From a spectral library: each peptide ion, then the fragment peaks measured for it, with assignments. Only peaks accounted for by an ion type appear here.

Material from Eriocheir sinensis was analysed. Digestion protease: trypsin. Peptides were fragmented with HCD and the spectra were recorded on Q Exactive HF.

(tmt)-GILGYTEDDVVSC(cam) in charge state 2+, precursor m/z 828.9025
    102.055;5 <imm. E>
    133.043;11 <imm. C(cam)>
    136.076;6 <imm. Y>
    159.113;1 <VS-CO internal>
    179.048;92 <y1>
    187.108;6 <VS internal>
    213.087;2 <TE-H2O internal>
    230.170;11 <cleaved tag>
    231.061;1 <DD internal>
    231.097;7 <TE internal>
    248.069;9 <y2-H2O>
    266.080;100 <y2>
    287.192;6 <b1>
    330.129;1 <DDV internal>
    342.093;5 <EDD-H2O internal>
    346.124;5 <TED internal>
    347.138;3 <y3-H2O>
    360.103;6 <EDD internal>
    365.149;7 <y3>
    372.281;6 <a2>
    400.275;22 <b2>
    461.151;11 <TEDD internal>
    485.365;2 <a3>
    513.359;23 <b3>
    570.381;21 <b4>
    705.448;9 <a5>
    733.444;39 <b5>
    816.478;3 <b6-H2O>
    834.492;17 <b6>
    963.534;6 <b7>
    1078.561;10 <b8>
    1175.576;2 <b9-H2O>
    1193.588;72 <b9>
    1264.661;4 <a10>
    1292.657;24 <b10>
    1391.724;13 <b11>
Chance of being right: 0.99

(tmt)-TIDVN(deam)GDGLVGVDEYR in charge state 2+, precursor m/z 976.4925
    112.087;3 <imm. R-NH3>
    136.076;7 <imm. Y>
    157.108;1 <y1-H2O>
    158.092;8 <y1-NH3>
    175.119;33 <y1>
    215.102;1 <DV internal>
    230.170;39 <cleaved tag>
    245.077;4 <DE internal>
    272.124;1 <VN(deam)G internal>
    303.223;12 <a1>
    321.155;9 <y2-NH3>
    331.217;41 <b1>
    338.182;46 <y2>
    401.166;2 <GVDE internal>
    416.305;6 <a2>
    426.292;4 <b2-H2O>
    444.301;21 <b2>
    449.214;3 <y3-H2O>
    450.198;2 <y3-NH3>
    467.224;53 <y3>
    559.328;100 <b3>
    565.225;4 <y4-NH3>
    582.250;6 <y4>
    630.401;3 <a4>
    658.396;26 <b4>
    721.314;2 <y6-NH3>
    738.339;10 <y6>
    755.407;3 <b5-H2O>
    773.423;85 <b5>
    830.447;3 <b6>
    837.409;3 <y7>
    945.471;37 <b7>
    950.496;3 <y8>
    967.488;10 <parent-H2O++>
    1002.491;9 <b8>
    1007.514;69 <y9>
    1087.581;3 <a9>
    1115.573;11 <b9>
    1122.541;2 <y10>
    1161.550;3 <y11-H2O>
    1179.563;76 <y11>
    1214.645;9 <b10>
    1271.668;5 <b11>
    1276.569;4 <y12-H2O>
    1277.580;5 <y12-H2O isotope>
    1294.589;22 <y12>
    1370.735;3 <b12>
    1393.659;24 <y13>
    1485.767;9 <b13>
    1508.682;10 <y14>
    1614.806;5 <b14>
    1621.763;6 <y15>
Chance of being right: 0.99

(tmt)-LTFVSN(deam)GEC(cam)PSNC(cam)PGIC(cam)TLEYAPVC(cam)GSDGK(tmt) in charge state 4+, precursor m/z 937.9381
    102.055;6 <imm. E>
    133.043;45 <imm. C(cam)>
    136.076;37 <imm. Y>
    155.081;8 <PG internal>
    169.097;4 <AP internal>
    169.134;28 <PV-CO internal>
    185.092;4 <PS internal>
    187.071;6 <GE internal>
    187.144;4 <TL-CO internal>
    197.129;16 <PV internal>
    215.139;6 <TL internal>
    218.059;5 <C(cam)G internal>
    230.170;15 <cleaved tag>
    243.134;4 <LE internal>
    244.075;3 <C(cam)T-H2O internal>
    262.085;3 <C(cam)T internal>
    268.166;8 <PGI internal>
    281.124;4 <PSN-H2O internal>
    299.135;9 <PSN internal>
    302.098;6 <N(deam)GE internal>
    305.091;4 <C(cam)GS internal>
    315.111;5 <C(cam)PG internal>
    315.258;3 <a1>
    343.254;11 <b1>
    344.181;3 <TLE internal>
    357.159;18 <PVC(cam) internal>
    375.169;5 <IC(cam)T internal>
    376.275;10 <y1>
    389.130;5 <SN(deam)GE internal>
    406.198;3 <LEY internal>
    417.702;5 <y6-H2O++>
    420.118;4 <C(cam)GSD internal>
    426.707;13 <y6++>
    428.196;15 <C(cam)PGI internal>
    433.297;69 <y2>
    444.302;10 <b2>
    459.165;15 <C(cam)PSN internal>
    504.212;10 <C(cam)TLE internal>
    524.768;51 <y8++>
    529.247;5 <PGIC(cam)T internal>
    548.324;19 <y3>
    560.286;8 <y9++>
    591.370;23 <b3>
    613.238;4 <PSNC(cam)PG internal>
    616.237;3 <PVC(cam)GSD internal>
    635.357;16 <y4>
    642.326;3 <PGIC(cam)TL internal>
    662.442;4 <a4>
    690.438;45 <b4>
    692.377;47 <y5>
    777.470;22 <b5>
    835.383;8 <y6-NH3>
    852.407;41 <y6>
    892.497;30 <b6>
    949.517;13 <b7>
    951.469;8 <y7>
    1026.998;4 <y17++>
    1030.517;5 <y8-H2O>
    1048.529;100 <y8>
    1060.551;5 <b8-H2O>
    1078.561;47 <b8>
    1119.566;20 <y9>
    1210.597;10 <a9>
    1220.575;3 <b9-H2O>
    1221.585;5 <b9-H2O isotope>
    1238.592;42 <b9>
    1282.631;9 <y10>
    1411.666;4 <y11>
    1412.678;5 <y11 isotope>
    1536.718;6 <b12>
    1696.748;8 <b13>
Chance of being right: 0.99

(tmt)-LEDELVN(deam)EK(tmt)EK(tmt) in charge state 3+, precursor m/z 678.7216
    102.054;4 <imm. E>
    230.170;70 <cleaved tag>
    315.259;6 <a1>
    343.254;10 <b1>
    376.275;23 <y1>
    431.791;9 <y3++>
    472.295;7 <b2>
    487.308;11 <y2-H2O>
    496.313;100 <y4++>
    505.318;4 <y2>
    545.314;3 <y5-NH3++>
    553.826;30 <y5++>
    587.323;20 <b3>
    603.362;3 <y6++>
    659.901;4 <y7++>
    660.403;4 <y7++ isotope>
    672.725;6 <parent-H2O+++>
    716.364;12 <b4>
    724.425;8 <y8++>
    781.938;5 <y9++>
    801.457;3 <a5>
    829.449;14 <b5>
    846.459;6 <y10++>
    928.518;11 <b6>
    1043.545;30 <b7>
    1106.642;6 <y5>
Chance of being right: 0.99

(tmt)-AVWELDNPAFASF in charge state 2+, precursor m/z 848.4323
    120.081;49 <imm. F>
    141.102;18 <PA-CO internal>
    159.076;10 <AS internal>
    166.086;16 <y1>
    169.097;26 <PA internal>
    191.118;9 <AF-CO internal>
    212.103;6 <NP internal>
    219.112;6 <AF internal>
    229.118;5 <LD internal>
    230.077;13 <DN internal>
    230.170;13 <cleaved tag>
    235.108;3 <y2-H2O>
    253.118;18 <y2>
    273.212;10 <a1>
    301.207;13 <b1>
    306.144;12 <y3-H2O>
    316.165;13 <PAF internal>
    327.129;4 <DNP internal>
    343.160;11 <LDN internal>
    372.281;4 <a2>
    400.275;26 <b2>
    586.356;18 <b3>
    687.401;4 <a4>
    715.397;50 <b4>
    828.479;18 <b5>
    925.505;4 <b6-H2O>
    943.506;47 <b6>
    1039.536;5 <b7-H2O>
    1040.523;13 <b7-NH3>
    1057.551;100 <b7>
    1225.632;9 <b9>
Chance of being right: 0.99

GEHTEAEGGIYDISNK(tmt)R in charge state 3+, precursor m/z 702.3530
    102.055;3 <imm. E>
    110.072;100 <imm. H>
    112.087;3 <imm. R-NH3>
    136.076;6 <imm. Y>
    159.076;4 <a2>
    173.092;2 <EA-CO internal>
    175.119;11 <y1>
    187.071;3 <b2>
    201.087;3 <EA internal>
    203.103;4 <TE-CO internal>
    211.119;3 <HT-CO internal>
    221.103;5 <HT-H2O internal>
    230.170;9 <cleaved tag>
    231.098;6 <TE internal>
    239.114;17 <HT internal>
    249.098;3 <EH-H2O internal>
    267.109;7 <EH internal>
    296.135;2 <a3>
    302.134;3 <TEA internal>
    306.119;32 <b3-H2O>
    315.129;2 <AEGG internal>
    324.130;37 <b3>
    350.145;3 <EHT-H2O internal>
    367.229;3 <y4++>
    368.156;3 <EHT internal>
    397.182;4 <a4>
    407.167;7 <b4-H2O>
    414.766;2 <y5-H2O++>
    415.258;3 <y5-NH3++>
    423.771;67 <y5++>
    425.177;15 <b4>
    481.285;4 <y6++>
    536.210;8 <b5-H2O>
    554.221;7 <b5>
    562.817;6 <y7++>
    607.246;3 <b6-H2O>
    625.257;5 <b6>
    629.396;3 <y3-NH3>
    640.332;17 <y15+++>
    647.869;6 <y9++>
    676.380;36 <y10++>
    696.350;18 <parent-H2O+++>
    716.425;7 <y4-NH3>
    731.895;5 <y11-H2O++>
    733.452;4 <y4>
    736.286;3 <b7-H2O>
    740.901;24 <y11++>
    754.300;3 <b7>
    776.420;49 <y12++>
    829.509;2 <y5-NH3>
    831.936;9 <y13-H2O++>
    840.941;38 <y13++>
    846.536;7 <y5>
    868.344;3 <b9>
    882.460;7 <y14-H2O++>
    891.465;53 <y14++>
    944.536;3 <y6-NH3>
    959.995;2 <y15++>
    961.563;4 <y6>
    1107.601;3 <y7-NH3>
    1124.626;8 <y7>
    1241.501;2 <b12-H2O>
    1294.727;2 <y9>
    1351.751;4 <y10>
Chance of being right: 0.99